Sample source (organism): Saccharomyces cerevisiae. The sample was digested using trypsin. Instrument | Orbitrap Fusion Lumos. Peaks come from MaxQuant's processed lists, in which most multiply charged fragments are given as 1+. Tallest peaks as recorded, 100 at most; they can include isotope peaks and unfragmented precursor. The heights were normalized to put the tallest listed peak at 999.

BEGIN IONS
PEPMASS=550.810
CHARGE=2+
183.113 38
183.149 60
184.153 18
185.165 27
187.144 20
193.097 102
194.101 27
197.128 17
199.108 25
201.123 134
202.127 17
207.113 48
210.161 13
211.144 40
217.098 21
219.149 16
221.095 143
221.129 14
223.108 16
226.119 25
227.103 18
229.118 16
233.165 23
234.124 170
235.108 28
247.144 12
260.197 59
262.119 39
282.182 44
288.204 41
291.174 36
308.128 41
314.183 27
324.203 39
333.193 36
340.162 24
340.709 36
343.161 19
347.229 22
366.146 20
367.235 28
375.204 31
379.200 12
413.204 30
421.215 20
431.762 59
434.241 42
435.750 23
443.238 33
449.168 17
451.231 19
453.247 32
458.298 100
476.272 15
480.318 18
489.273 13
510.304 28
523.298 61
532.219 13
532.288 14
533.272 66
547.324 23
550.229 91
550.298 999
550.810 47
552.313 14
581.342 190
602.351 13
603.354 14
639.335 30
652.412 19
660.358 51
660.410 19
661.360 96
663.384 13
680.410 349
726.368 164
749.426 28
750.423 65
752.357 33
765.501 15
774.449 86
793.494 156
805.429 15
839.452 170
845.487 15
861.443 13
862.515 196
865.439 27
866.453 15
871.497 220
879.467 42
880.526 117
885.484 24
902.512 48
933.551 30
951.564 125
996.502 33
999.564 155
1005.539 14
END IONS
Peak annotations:
333.193	y2
434.241	y3
547.324	y4
660.410	y5
774.449	y6
902.512	y7
999.564	y8
199.108	b2
885.484	y7-17
750.423	b7-18
550.810	p^2
ID: TPQNILTWK (90%)
Elemental formula: C51H81N13O14 | Intensity explained: 9% | Cleavages seen: 7 of 8 | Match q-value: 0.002